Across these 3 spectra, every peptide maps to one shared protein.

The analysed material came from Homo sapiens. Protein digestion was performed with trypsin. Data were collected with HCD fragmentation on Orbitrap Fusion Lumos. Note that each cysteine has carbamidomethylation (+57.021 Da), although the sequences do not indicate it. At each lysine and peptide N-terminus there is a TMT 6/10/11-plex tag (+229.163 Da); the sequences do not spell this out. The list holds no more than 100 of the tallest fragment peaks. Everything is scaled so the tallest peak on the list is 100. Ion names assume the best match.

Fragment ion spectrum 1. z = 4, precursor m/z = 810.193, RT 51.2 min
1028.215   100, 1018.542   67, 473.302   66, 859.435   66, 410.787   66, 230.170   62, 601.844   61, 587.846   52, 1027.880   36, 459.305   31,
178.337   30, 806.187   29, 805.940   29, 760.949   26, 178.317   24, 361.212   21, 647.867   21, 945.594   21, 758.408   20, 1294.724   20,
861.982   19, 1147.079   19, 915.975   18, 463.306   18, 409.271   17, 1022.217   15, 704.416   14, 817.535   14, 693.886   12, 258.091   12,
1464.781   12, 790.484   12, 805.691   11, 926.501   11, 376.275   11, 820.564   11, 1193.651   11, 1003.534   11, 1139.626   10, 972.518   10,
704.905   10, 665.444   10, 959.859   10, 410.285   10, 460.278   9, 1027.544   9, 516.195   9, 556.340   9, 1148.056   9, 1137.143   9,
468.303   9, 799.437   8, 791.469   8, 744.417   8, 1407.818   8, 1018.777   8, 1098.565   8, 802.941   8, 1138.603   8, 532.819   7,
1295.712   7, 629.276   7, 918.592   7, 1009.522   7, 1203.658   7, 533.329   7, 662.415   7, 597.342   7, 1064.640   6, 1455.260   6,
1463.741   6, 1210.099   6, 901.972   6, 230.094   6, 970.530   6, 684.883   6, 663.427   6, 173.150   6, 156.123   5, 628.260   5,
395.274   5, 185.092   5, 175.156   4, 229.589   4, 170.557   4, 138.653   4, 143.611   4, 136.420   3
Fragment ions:
y1 +K 376.275
y2 +S 463.306
y3 +K 820.564
y3++ 410.787
y4++ +D 468.303
y5 +E 1064.640
y5++ 532.819
y6++ +E 597.342
y7 +T 1294.724
y7++ 647.867
y8 +I 1407.818
y8++ 704.416
y9++ +I 760.949
y11++ +SD 861.982
y12++ +E 926.501
y14++ +PS 1018.542
y15++ +C 1098.565
y16++ +P 1147.079
y19+++ +VKQ 959.859
b1 +M 361.212
b2 +V 460.278
b3 +K 817.535
b3++ 409.271
b4 +Q 945.594
b4++ 473.302
b6++ +PC 601.844
b8++ +PS 693.886
b9++ +E 758.408
b11++ +SD 859.435
b12++ +I 915.975
b13++ +I 972.518
b8-H2O++ 684.883
parent-H2O++++ 805.691
parent-NH3++++ 805.940
internal PS 185.092
internal PC-CO 230.094
internal PC 258.091
internal PSESD 516.195
internal PSESDI 629.276
intact tag 230.170
parent-NH3++++ 13C 806.187
Sequence: MVKQPCPSESDIITEEDKSK (high, 99%)

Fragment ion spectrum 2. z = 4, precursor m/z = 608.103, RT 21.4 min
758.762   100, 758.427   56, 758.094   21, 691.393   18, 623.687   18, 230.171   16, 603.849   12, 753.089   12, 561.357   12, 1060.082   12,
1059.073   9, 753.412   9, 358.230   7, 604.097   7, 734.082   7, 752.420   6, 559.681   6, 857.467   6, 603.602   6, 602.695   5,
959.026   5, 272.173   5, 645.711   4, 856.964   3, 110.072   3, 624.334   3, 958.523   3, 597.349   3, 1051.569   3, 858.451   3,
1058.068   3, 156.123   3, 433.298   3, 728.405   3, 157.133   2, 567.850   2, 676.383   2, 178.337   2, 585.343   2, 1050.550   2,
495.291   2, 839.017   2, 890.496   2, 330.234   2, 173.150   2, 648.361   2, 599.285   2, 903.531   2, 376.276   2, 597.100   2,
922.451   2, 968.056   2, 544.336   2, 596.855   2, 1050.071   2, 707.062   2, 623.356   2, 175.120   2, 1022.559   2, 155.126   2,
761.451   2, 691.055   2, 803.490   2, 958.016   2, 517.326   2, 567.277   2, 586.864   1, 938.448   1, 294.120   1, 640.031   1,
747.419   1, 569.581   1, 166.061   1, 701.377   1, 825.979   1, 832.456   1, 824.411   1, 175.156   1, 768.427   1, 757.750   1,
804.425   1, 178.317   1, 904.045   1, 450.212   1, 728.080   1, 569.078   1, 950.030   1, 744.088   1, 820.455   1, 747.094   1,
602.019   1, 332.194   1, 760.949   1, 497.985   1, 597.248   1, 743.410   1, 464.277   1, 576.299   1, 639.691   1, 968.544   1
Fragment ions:
y1 +K 376.276
y2 +G 433.298
y3 +Q 561.357
y4 +D 676.383
y5++ +K 517.326
y6++ +T 567.850
y7+++ +K 497.985
y8++ +N 803.490
y9++ +A 839.017
y9+++ 559.681
y10++ +E 903.531
y10+++ 602.695
y11++ +E 968.056
y11+++ 645.711
y12+++ +H 691.393
b1 +Q 358.230
b2 +H 495.291
b3 +E 624.334
b5 +EA 824.411
b6 +N 938.448
b7++ +K 648.361
b9+++ +TK 585.343
b10+++ +D 623.687
y3-NH3 544.336
a1 330.234
parent-H2O++++ 603.602
parent-NH3++++ 603.849
imm. H 110.072
intact tag 230.171
parent-NH3++++ 13C 604.097
Sequence: QHEEANKTKDQGK (high, 99%)

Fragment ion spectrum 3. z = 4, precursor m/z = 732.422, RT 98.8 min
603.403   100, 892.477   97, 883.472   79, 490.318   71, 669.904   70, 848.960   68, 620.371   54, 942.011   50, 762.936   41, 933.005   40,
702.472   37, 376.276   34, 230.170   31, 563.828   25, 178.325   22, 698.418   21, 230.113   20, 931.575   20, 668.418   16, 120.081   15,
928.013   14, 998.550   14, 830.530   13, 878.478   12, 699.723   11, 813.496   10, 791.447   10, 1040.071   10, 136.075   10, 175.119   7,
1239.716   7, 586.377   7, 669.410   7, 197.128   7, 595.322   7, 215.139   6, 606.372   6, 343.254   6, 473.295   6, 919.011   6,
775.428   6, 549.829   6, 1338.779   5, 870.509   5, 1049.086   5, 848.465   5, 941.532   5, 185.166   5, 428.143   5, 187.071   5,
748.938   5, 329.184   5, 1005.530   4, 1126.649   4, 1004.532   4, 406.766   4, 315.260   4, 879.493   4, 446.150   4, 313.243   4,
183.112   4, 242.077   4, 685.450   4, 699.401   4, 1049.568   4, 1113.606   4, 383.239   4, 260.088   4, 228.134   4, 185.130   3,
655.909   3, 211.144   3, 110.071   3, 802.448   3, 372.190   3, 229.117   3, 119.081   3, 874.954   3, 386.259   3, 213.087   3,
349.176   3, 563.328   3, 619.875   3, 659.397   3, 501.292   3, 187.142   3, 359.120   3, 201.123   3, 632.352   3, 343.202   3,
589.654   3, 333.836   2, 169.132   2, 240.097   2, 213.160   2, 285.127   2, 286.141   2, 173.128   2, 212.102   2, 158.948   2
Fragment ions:
y1 +K 376.276
y2 +N 490.318
y3 +L 603.403
y4 +V 702.472
y5 +Q 830.530
y6 +T 931.575
y17++ 1040.071
b5 1126.649
b5++ 563.828
b6++ +L 620.371
b7++ +V 669.904
b8++ +G 698.418
b9++ +E 762.936
b10++ +G 791.447
b11++ +D 848.960
b12++ +S 892.477
b13++ +V 942.011
b14++ +I 998.550
b15++ +T 1049.086
y2-NH3 473.295
y3-NH3 586.377
y4-NH3 685.450
y5-NH3 813.496
b12-H2O++ 883.472
b13-H2O++ 933.005
internal LV-CO 185.166
internal GE 187.071
internal IT-CO 187.142
internal IT-H2O 197.128
internal TQ-H2O 212.102
internal LV 213.160
internal IT 215.139
internal QV 228.134
internal TQ 230.113
internal GDS-H2O 242.077
internal GDS 260.088
internal VGE 286.141
internal TQV 329.184
internal GEGD 359.120
imm. F 120.081
intact tag 230.170
Sequence: FKNMFLVGEGDSVITQVLNK (high, 99%)

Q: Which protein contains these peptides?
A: PC4 and SFRS1-interacting protein (PSIP1, O75475).

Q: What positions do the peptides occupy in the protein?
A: MVKQPCPSESDIITEEDKSK (199-218), FKNMFLVGEGDSVITQVLNK (423-442), QHEEANKTKDQGK (449-461).

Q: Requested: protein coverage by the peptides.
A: 53 of its 530 residues (10%).